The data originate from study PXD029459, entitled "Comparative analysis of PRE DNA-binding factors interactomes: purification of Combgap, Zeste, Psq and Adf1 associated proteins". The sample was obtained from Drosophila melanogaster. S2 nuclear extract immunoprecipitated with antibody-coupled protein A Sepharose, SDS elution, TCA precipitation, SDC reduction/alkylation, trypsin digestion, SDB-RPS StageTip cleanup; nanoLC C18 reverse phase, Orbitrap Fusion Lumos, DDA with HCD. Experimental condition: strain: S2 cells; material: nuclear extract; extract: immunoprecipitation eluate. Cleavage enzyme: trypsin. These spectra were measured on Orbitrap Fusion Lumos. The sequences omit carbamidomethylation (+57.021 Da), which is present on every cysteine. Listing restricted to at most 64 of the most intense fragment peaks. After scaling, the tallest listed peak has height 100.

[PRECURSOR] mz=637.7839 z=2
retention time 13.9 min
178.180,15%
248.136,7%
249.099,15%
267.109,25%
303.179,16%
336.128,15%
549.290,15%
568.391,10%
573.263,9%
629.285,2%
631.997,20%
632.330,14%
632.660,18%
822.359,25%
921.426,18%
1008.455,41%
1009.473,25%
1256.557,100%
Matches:
1. EHSVTSESDQR: 99%
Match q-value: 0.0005; Protein: Golgin-84 (Golgin84, Q8SZ63); Location: 320-330; Protein's organism: Drosophila melanogaster; Precursor neutral mass: 1273.553 Da
Fragment annotation: b_2-H2O (249.10), b_2 (267.11), y_2 (303.18), b_3-H2O (336.13), y_10++ (573.26), y_7 (822.36), y_8 (921.43), y_9 (1008.46)